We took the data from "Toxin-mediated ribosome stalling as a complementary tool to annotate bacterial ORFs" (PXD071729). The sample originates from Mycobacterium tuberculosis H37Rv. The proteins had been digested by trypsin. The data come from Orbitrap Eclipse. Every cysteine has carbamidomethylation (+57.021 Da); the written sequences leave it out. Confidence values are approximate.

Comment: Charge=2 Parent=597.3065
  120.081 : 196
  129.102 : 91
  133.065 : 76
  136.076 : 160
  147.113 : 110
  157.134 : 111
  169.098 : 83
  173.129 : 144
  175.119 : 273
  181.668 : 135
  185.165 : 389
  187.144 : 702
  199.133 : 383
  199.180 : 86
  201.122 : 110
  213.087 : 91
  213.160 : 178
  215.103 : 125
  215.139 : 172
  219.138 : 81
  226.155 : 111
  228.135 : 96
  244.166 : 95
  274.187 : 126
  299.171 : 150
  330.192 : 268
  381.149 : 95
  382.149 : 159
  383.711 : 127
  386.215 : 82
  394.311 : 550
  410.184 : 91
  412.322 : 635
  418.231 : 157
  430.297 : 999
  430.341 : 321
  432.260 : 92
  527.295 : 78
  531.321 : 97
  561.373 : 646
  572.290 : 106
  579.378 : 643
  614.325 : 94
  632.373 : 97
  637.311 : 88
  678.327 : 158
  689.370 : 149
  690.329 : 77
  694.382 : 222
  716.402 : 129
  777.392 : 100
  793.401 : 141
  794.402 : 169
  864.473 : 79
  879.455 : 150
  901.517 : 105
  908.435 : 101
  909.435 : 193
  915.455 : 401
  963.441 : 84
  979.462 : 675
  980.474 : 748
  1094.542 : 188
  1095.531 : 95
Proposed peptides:
  VDDGIYIVGDK | 90%
Formula: C53H84N12O19
Theoretical neutral mass: 1192.5976 Da
Precursor mass error: +0.7 ppm
From protein: Conserved protein (Rv2315c, P71897)
Protein's organism: Mycobacterium tuberculosis
Measured neutral mass: 1192.598 Da
Interpreted peaks: 147.113 y1, 418.231 y4, 531.321 y5, 694.382 y6, 864.473 y8, 1094.542 y10, 215.103 b2, 129.102 y1-H2O, 136.076 imm Y